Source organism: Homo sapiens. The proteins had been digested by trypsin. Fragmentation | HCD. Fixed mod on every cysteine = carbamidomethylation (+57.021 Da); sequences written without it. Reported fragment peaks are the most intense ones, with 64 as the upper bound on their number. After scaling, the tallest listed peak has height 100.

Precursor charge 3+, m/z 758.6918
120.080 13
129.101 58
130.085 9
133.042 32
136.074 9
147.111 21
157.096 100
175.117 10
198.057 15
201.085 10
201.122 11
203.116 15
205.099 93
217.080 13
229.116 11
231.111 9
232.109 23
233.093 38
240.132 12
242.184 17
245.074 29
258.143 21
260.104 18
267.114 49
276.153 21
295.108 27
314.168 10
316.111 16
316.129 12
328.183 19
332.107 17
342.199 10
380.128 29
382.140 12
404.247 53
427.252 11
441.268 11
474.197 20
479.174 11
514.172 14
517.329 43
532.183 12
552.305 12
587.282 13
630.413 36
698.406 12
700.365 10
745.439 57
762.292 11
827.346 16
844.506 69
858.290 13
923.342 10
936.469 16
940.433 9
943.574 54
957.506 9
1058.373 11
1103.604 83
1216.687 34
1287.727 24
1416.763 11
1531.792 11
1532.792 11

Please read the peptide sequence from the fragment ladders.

In neutral form, the 3+ precursor at m/z 758.6918 has a mass of 2273.054 Da.

y fragments, read from the C-terminus, starting with one water and one proton (19.018):
y1 147.111: +128.093 = K
y2 276.153: +129.042 = E
y3 404.247: +128.094 = K
y4 517.329: +113.082 = L/I
y5 630.413: +113.084 = L/I
y6 745.439: +115.026 = D
y7 844.506: +99.067 = V
y8 943.574: +99.068 = V
y9 1103.604: +160.030 = C(+57.02)
y10 1216.687: +113.083 = L/I
y11 1287.727: +71.040 = A
y12 1416.763: +129.036 = E
y13 1531.792: +115.029 = D
What remains between the final y ion and the whole peptide (MH+)? 742.27 = a gap that this step does not resolve

b ladder, starting at 1.007 for a proton, read from the N-terminus:
b2 233.093: +232.086 = a gap that could be M + T
b3 380.128: +147.035 = M(+15.99)
b? 858.290: +478.162 = a gap that this step does not resolve
b? 1058.373: +200.083 = a gap that could be A + E

Between the cleavages of b 380.128 and y 1531.792, by the precursor mass: 363.15 = a gap that this step does not resolve

Combined: [232.086 Da]M[Oxidation][363.15 Da]DEALCVVDLLKEK. These steps give only the mass of each gap. Read L as L or I.

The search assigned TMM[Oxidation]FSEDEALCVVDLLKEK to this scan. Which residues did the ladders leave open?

TM accounts for the 232.086 gap (calc. 232.088).
FSE accounts for the 363.15 gap (calc. 363.143).
Total: 2273.063 Da calculated, 2273.054 Da from the precursor.

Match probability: 98%
Peak identities: 120.080: Imm-F, 129.101: y1-H2O, 130.085: y1-NH3, 133.042: Imm-C(cam), 147.111: y1, 201.085: int(EA), 201.122: int(DL-CO), 205.099: a2, 217.080: int(SE), 229.116: int(DL), 232.109: int(CV-CO), 233.093: b2, 242.184: int(LK), 245.074: int(ED), 258.143: y2-H2O, 260.104: int(CV), 267.114: int(M[Oxidation]F-CO), 276.153: y2, 295.108: int(M[Oxidation]F), 314.168: int(EAL), 316.111: int(DEA), 316.129: b3-CH4SO, 328.183: int(VDL), 332.107: int(SED), 342.199: int(DLL), 380.128: b3, 382.140: int(M[Oxidation]FS), 404.247: y3, 427.252: int(VVDL), 441.268: int(VDLL), 474.197: int(EALC), 479.174: int(FSED), 517.329: y4, 552.305: y9^2+, 630.413: y5, 745.439: y6, 844.506: y7, 858.290: b7, 923.342: b8-CH4SO, 943.574: y8, 1058.373: b9, 1103.604: y9, 1216.687: y10, 1287.727: y11, 1416.763: y12, 1531.792: y13, 1532.792: y13 13C